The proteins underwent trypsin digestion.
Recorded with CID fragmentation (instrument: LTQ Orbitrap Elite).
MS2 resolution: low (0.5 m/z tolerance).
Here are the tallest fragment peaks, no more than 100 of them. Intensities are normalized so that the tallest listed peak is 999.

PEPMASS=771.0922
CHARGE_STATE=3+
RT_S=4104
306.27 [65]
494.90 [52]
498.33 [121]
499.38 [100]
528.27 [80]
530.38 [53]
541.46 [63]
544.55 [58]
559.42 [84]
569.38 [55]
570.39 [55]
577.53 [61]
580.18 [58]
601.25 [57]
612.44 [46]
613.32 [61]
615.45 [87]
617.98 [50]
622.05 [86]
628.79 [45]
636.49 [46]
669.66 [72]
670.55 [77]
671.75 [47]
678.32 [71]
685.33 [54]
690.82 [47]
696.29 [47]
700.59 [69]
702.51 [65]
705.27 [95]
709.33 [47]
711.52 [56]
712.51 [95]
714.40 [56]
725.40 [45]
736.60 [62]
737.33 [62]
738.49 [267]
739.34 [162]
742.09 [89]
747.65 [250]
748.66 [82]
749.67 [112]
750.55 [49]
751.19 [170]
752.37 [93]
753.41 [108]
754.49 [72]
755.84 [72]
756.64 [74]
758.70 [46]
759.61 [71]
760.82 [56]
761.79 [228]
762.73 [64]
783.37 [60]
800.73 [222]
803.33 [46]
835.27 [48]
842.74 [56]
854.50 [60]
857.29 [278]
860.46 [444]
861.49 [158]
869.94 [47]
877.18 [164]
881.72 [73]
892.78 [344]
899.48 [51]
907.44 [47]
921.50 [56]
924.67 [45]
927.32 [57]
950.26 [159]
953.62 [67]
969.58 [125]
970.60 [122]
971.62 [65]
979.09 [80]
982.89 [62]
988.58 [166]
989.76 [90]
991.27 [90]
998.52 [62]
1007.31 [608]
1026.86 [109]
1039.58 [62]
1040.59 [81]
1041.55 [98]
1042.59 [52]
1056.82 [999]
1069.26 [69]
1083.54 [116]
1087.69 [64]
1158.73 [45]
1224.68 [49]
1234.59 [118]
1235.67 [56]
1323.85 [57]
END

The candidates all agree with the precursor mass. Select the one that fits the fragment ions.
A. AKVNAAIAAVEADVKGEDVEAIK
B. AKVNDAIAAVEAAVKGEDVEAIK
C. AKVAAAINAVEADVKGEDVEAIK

The answer is B, AKVNDAIAAVEAAVKGEDVEAIK. The b and y ion matches total 20 for A, 31 for B and 20 for C.

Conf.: 0.99
Assigned peaks:
528.27	b5
559.42	y5
615.45	y12^2
712.51	b7
747.65	y22^3
783.37	b8
800.73	y16^2
803.33	y7
854.50	b9
857.29	y17^2
860.46	y8
861.49	y8 M+1
877.18	b18^2
892.78	y18^2
950.26	y19^2
953.62	b10
988.58	y9
989.76	y9 M+1
991.27	b20^2
1007.31	y20^2
1026.86	b21^2
1056.82	y21^2
1083.54	b22^2
1087.69	y10
1158.73	y11
1224.68	b13
1323.85	b14